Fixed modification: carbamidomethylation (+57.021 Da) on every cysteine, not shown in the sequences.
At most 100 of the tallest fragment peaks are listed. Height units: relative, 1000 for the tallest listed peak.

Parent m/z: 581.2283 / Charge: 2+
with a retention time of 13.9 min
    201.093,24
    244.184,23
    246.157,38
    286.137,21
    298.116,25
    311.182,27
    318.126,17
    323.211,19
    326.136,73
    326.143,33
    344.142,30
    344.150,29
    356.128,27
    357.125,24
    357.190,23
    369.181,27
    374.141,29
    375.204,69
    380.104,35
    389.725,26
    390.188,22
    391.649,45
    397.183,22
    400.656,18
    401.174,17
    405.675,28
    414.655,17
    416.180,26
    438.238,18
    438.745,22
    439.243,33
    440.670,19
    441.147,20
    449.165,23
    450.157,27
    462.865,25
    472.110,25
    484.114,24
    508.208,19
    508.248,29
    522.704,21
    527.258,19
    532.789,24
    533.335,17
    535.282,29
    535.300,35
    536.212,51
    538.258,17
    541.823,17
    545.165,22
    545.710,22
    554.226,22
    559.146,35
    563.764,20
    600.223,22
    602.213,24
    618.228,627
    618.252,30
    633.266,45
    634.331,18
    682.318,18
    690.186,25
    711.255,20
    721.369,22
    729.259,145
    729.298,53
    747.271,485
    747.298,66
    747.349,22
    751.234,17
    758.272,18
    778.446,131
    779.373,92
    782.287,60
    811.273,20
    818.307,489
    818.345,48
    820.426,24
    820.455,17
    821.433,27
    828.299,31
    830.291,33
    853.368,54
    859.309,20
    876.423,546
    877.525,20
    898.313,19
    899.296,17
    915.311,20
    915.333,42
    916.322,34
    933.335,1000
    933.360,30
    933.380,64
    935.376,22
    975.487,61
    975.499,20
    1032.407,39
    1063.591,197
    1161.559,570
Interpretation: EVDAEY[Phospho]EAR [0.99]
Mods: phosphorylation on Y6
Elemental formula: C45H69N12O22P
Theoretical neutral mass: 1160.4387 Da
Error: +2.9 ppm
Intensity explained: 47%
Backbone bonds with an ion: 7 of 8
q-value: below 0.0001
Protein match: ADP-ribosylation factor GTPase-activating protein 2 (ARFGAP2, Q8N6H7)
Precursor neutral mass: 1160.442 Da
Residues the ladder does not order: A8-R9
Annotation: y7 (933.335) | y4 (618.228) | y6 (818.307) | y5 (747.271) | y5-H2O (729.259) | b3-H2O (326.136) | y3 (375.204) | y7-H2O (915.333) | y8 (1032.407) | y2 (246.157) | internal DAEY[Phospho] (559.146) | y7-NH3 (916.322) | b3 (344.142) | y5(2+) (374.141) | y3-H2O (357.190) | y4-H2O (600.223) | y6-H2O(2+) (400.656)

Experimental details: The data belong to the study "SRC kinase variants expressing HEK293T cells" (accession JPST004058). The sample was taken from Homo sapiens. Protein cleavage by trypsin.